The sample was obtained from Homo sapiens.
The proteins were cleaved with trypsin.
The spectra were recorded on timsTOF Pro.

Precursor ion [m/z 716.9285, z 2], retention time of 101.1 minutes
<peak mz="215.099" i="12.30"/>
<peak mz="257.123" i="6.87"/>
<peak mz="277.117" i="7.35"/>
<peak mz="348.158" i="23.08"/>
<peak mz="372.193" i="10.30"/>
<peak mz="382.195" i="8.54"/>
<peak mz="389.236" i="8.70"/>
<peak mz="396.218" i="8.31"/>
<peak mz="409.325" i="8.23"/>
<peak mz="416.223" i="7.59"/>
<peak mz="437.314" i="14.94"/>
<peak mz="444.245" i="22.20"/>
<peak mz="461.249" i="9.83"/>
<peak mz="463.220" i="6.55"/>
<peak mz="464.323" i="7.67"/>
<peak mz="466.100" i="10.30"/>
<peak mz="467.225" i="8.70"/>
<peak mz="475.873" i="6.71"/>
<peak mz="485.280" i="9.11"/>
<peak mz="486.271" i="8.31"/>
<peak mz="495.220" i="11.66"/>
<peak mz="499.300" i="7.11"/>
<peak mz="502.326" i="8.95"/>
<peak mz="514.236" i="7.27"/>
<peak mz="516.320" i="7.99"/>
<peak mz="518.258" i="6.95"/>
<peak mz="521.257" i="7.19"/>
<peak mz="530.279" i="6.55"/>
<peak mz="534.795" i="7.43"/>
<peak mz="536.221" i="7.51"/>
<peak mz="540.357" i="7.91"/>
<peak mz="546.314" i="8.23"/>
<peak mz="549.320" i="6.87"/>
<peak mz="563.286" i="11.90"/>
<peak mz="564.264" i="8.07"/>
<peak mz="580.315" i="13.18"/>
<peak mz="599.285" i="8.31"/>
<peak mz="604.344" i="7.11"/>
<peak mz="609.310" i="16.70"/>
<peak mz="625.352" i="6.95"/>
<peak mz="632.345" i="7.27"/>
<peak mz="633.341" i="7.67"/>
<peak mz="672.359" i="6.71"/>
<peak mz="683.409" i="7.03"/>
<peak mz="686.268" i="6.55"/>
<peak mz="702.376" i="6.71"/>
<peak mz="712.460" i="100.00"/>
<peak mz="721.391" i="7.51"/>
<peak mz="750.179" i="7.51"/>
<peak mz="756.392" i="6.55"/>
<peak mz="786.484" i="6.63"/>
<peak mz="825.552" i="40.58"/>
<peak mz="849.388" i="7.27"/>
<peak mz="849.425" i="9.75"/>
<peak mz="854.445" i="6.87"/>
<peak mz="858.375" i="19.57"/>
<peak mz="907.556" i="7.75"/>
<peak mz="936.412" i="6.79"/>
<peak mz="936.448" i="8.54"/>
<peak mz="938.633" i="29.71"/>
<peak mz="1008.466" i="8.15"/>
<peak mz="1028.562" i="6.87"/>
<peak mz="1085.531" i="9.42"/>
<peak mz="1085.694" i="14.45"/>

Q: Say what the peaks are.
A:
m/z 389.24: y3
m/z 502.33: y4
m/z 712.46: y6
m/z 825.55: y7
m/z 938.63: y8
m/z 1085.69: y9
m/z 348.16: b3
m/z 495.22: b4
m/z 721.39: b6
m/z 467.23: a4
m/z 437.31: internal-LLPL

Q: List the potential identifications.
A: {"FAEFLLPLLIEK": "high, 99%"}

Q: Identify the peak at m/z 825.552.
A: m/z 825.552 is due to y7, that is, the last 7 residues (LPLLIEK), charge 1+.